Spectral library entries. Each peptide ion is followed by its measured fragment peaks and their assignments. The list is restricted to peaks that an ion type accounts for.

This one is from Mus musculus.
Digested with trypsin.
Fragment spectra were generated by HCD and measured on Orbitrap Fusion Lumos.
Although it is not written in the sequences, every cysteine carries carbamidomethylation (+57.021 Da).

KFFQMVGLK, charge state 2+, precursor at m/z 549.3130
(120.081, 10) immonium F
(129.102, 100) y1-H2O
(130.086, 14) y1-NH3
(147.113, 25) y1
(242.185, 1) y2-H2O
(248.175, 2) a2
(258.161, 6) b2-H2O
(259.144, 7) b2-NH3
(260.107, 2) int(QM)
(260.197, 6) y2
(267.149, 3) b4-H2O^2
(276.133, 8) int(FQ)
(276.171, 11) b2
(288.138, 2) int(MVG)
(295.143, 2) int(FF)
(317.219, 25) y3
(359.174, 2) int(QMV)
(395.244, 1) a3
(401.223, 2) int(MVGL)
(405.228, 4) b3-H2O
(407.176, 5) int(FQM)
(416.288, 16) y4
(423.202, 8) int(FFQ)
(485.268, 1) y8^2
(506.245, 3) int(FQMV)
(534.272, 4) b4-NH3
(540.304, 3) p-H2O^2
(540.802, 24) p-NH3^2
(547.326, 17) y5
(551.299, 4) b4
(554.243, 5) int(FFQM)
(658.360, 7) y6-NH3
(665.318, 3) b5-NH3
(675.387, 15) y6
(682.339, 5) b5
(764.383, 1) b6-NH3
(781.408, 4) b6
(805.427, 1) y7-NH3
(821.403, 3) b7-NH3
(822.453, 71) y7
(838.428, 10) b7
(923.519, 3) a8
(933.498, 1) b8-H2O
(934.488, 2) b8-NH3
(951.512, 7) b8
(969.527, 58) y8
How sure: high, 99%

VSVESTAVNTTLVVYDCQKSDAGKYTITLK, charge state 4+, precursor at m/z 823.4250
(159.113, 36) a2
(169.097, 11) b2-H2O
(187.107, 33) b2
(242.113, 21) int(STA-H2O)
(260.124, 11) int(STA)
(268.164, 35) b3-H2O
(286.176, 9) b3
(316.149, 19) int(SVE)
(361.244, 22) y3
(389.166, 9) int(ESTA)
(415.215, 8) b4
(474.328, 10) y4
(575.379, 12) y5
(656.324, 10) b7-H2O
(674.338, 11) b7
(738.441, 14) y6
(768.389, 9) y20^3
(806.921, 25) y14^2
(840.096, 9) y22^3
(864.428, 21) y15^2
(945.972, 62) y16^2
(988.491, 15) b10
(994.588, 14) y9
(995.505, 100) y17^2
(1045.032, 84) y18^2
(1101.568, 49) y19^2
(1152.095, 43) y20^2
(1196.646, 26) y11
(1202.635, 28) b12
(1251.149, 32) y22-NH3^2
(1259.661, 67) y22^2
(1300.681, 12) y23-NH3^2
(1309.201, 19) y23^2
(1890.934, 9) y16
How sure: high, 99%